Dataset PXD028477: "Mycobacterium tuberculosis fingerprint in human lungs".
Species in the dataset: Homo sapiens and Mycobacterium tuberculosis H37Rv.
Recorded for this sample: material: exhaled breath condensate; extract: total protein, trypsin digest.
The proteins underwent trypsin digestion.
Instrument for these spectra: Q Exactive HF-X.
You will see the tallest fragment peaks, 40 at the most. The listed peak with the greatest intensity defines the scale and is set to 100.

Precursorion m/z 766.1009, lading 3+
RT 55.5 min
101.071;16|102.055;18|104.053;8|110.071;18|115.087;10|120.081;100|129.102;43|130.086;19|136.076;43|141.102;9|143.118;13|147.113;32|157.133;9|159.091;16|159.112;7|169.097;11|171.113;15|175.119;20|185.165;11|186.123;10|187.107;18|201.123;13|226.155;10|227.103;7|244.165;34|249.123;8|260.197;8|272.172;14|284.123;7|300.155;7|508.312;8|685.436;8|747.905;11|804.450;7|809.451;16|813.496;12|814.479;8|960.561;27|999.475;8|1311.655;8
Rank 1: ALQDQLVLVAAKLDTEDK(+57.02)LR (long shot) or ALQDQLVLVAAK(+57.02)LDTEDKLR (long shot)
Explained peaks under the best match:
175.119 → y(1)
102.055 → imm(E)
101.071 → imm(Q)
157.133 → a(2)
814.479 → y(14)++